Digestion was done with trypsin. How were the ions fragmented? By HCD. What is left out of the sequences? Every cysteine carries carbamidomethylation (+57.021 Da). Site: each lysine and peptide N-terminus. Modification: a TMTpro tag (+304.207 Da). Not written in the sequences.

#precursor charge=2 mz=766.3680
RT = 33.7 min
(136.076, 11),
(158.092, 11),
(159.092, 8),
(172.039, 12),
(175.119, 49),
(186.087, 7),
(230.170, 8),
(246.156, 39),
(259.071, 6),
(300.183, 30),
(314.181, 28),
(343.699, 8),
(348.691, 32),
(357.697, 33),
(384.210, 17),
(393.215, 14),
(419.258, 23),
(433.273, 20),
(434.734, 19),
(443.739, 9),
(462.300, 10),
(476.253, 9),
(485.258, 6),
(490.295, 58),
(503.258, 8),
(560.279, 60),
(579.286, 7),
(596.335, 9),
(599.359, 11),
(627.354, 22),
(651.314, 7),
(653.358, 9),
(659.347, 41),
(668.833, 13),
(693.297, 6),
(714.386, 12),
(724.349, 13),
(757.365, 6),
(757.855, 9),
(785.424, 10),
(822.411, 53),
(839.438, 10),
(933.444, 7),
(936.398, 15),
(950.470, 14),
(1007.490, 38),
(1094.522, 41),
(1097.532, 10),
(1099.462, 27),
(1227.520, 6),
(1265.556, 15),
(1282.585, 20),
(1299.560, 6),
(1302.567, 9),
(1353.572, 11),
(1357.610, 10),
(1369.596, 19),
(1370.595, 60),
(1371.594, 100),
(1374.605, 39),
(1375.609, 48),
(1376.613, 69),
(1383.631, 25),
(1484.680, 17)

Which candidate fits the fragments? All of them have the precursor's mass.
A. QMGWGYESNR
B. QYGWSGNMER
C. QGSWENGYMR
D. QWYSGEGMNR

B
The counts of b and y ions that match are 4 for A, 10 for B, 5 for C and 4 for D.

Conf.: 0.99
Peak assignments: y1 at 175.119; y6 at 693.297; y8 at 936.398; y9 at 1099.462; b1 at 433.273; b2 at 596.335; b3 at 653.358; b4 at 839.438; b7 at 1097.532; b9 at 1357.610; y1-17 at 158.092; b4-17 at 822.411; parent-18^2 at 757.365; parent-17^2 at 757.855; immonium Y at 136.076; immonium W at 159.092